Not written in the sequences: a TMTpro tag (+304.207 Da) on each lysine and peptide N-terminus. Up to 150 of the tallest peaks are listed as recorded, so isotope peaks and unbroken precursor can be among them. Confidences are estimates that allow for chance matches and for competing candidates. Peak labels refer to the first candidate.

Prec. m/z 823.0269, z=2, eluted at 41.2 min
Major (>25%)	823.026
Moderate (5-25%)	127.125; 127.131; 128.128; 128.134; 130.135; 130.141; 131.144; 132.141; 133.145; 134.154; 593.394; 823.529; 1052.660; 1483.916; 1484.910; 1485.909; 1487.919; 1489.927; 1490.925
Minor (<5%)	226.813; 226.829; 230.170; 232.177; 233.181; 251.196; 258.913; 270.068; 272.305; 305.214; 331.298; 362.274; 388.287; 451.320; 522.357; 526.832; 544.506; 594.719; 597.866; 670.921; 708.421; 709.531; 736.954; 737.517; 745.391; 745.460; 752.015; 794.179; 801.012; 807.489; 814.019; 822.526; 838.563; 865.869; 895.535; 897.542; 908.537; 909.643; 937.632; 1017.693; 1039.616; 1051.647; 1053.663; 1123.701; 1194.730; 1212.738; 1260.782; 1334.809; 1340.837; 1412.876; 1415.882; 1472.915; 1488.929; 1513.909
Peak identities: reporter ion = 127.125, reporter ion = 127.131, reporter ion = 128.128, reporter ion = 128.134, reporter ion = 130.135, reporter ion = 130.141, reporter ion = 131.144, reporter ion = 132.141, reporter ion = 133.145, reporter ion = 134.154, whole tag = 305.214, y1 = 451.320, y2 = 522.357, b4++ = 526.832, y3 = 593.394, b6++ = 597.866, y4 = 708.421, b1 = 737.517, y5 = 807.489, p-H2O++ = 814.019, p++ = 823.026, p++ M+1 = 823.529, b2 = 838.563, y6 = 908.537, a3 = 909.643, b3 = 937.632, b4 = 1052.660, b4 M+1 = 1053.663, b5 = 1123.701, b6 = 1194.730
Matches:
1) KTVDAAK - confident
Monoisotopic mass: 1644.0392 Da | Precursor error: +0.0 ppm | Cleavages seen: 6 of 6 | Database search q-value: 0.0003 | Precursor neutral mass: 1644.039 Da | Residues whose order the peaks leave open: none

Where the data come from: Digestion protease: trypsin. Data were collected on Orbitrap Fusion Lumos.